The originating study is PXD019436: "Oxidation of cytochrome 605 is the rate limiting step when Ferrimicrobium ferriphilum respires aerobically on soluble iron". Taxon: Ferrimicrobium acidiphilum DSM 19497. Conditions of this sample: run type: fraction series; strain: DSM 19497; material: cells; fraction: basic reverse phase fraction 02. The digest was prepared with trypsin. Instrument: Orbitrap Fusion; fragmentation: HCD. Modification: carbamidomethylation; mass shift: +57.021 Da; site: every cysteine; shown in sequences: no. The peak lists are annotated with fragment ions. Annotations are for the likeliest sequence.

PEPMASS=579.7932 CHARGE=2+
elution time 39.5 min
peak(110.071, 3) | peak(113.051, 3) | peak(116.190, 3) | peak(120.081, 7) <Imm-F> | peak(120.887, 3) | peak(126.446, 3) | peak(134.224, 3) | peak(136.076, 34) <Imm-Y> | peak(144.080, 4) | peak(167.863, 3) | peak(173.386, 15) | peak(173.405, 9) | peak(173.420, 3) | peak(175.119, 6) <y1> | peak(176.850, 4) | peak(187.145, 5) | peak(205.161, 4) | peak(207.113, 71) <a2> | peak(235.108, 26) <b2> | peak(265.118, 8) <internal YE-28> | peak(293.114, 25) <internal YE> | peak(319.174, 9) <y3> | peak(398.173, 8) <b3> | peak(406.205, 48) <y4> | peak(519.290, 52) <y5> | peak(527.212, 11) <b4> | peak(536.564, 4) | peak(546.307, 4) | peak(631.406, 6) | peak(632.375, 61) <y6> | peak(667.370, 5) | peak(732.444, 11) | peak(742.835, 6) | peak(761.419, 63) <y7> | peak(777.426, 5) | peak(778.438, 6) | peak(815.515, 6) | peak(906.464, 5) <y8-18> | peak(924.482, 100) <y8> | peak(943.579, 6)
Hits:
- SFYELLSGSR | secure
Molecular formula: C52H79N13O17
Theoretical neutral mass: 1157.5717 Da
Mass error: +0.1 ppm
Explained intensity: 81%
Cleavages seen: 7 of 9
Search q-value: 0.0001
Taxon: Ferrimicrobium acidiphilum
Observed mass: 1157.572 Da